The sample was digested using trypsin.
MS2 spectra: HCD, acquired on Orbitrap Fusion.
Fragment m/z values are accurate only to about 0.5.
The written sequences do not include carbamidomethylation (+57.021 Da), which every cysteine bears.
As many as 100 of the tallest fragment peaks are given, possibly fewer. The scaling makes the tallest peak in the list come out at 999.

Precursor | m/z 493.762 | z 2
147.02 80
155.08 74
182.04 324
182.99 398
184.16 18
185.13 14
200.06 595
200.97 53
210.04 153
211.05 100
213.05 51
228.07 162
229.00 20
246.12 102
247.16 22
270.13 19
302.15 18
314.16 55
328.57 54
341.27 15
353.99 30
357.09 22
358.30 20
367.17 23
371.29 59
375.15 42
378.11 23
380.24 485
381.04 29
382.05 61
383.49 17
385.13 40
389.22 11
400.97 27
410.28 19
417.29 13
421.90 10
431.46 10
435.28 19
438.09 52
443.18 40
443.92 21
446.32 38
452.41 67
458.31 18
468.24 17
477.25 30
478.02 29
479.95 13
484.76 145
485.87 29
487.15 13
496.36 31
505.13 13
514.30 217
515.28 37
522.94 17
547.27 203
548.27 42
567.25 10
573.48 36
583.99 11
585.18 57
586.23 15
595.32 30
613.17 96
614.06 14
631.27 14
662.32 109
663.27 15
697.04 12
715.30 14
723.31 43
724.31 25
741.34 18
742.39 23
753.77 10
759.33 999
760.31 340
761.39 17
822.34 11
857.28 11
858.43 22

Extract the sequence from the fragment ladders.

Precursor m/z 493.762 at 2+ works out to 985.509 Da neutral mass.

In the y series, reading runs from the C-terminus and begins at water plus a proton (19.018):
y1 147.02: +128.00 = K/Q
y2 246.12: +99.10 = V
y3 375.15: +129.03 = E
y4 446.32: +71.17 = A
y5 547.27: +100.95 = T
y6 662.32: +115.05 = D
y7 759.33: +97.01 = P
y8 858.43: +99.10 = V
Interval from the last y ion to the full peptide (MH+): 128.09 = K/Q

Match: QVPDTAEVK, calculated mass 985.508 Da. Telling K from Q takes more than these masses.

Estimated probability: 99%
Peaks accounted for: {"759.33": "y7", "200.06": "a2", "380.24": "y7++", "760.31": "y7 isotope", "547.27": "y5", "228.07": "b2", "210.04": "b2-H2O", "484.76": "precursor-H2O++", "662.32": "y6", "246.12": "y2", "147.02": "y1", "723.31": "b7-H2O", "548.27": "y5 isotope", "375.15": "y3", "446.32": "y4", "742.39": "y7-NH3", "858.43": "y8", "357.09": "y3-H2O", "663.27": "y6 isotope"}